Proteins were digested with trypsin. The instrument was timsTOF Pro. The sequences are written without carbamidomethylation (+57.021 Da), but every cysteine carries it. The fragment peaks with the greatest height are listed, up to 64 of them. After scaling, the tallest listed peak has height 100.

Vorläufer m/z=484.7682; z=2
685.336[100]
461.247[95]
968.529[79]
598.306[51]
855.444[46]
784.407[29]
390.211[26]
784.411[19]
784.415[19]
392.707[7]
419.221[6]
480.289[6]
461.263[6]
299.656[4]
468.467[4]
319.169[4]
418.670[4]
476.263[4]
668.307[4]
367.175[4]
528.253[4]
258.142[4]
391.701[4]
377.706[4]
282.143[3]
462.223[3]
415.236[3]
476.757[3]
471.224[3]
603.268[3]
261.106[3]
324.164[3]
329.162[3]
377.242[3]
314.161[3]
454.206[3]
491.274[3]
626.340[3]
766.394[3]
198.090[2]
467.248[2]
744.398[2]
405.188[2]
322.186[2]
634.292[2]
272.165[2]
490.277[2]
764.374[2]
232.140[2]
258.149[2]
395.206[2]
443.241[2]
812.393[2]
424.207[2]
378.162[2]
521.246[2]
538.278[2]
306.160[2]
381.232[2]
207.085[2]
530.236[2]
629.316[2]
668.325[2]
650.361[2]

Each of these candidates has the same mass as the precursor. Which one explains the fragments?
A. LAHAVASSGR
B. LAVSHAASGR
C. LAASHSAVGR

The peptide is LAVSHAASGR (B). Ion types: b and y; matched: 7 for A, 11 for B and 5 for C.

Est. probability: 0.99
Labelled peaks: 232.140 is y2; 299.656 is y6(2+); 319.169 is y3; 324.164 is internal-VSH; 367.175 is internal-SHAA; 390.211 is y4; 392.707 is y8(2+); 395.206 is internal-AVSH; 419.221 is y9-H2O(2+); 443.241 is y5-H2O; 461.247 is y5; 490.277 is b5-H2O; 598.306 is y6; 650.361 is b7; 668.307 is y7-NH3; 685.336 is y7; 766.394 is y8-H2O; 784.407 is y8; 855.444 is y9; 968.529 is precursor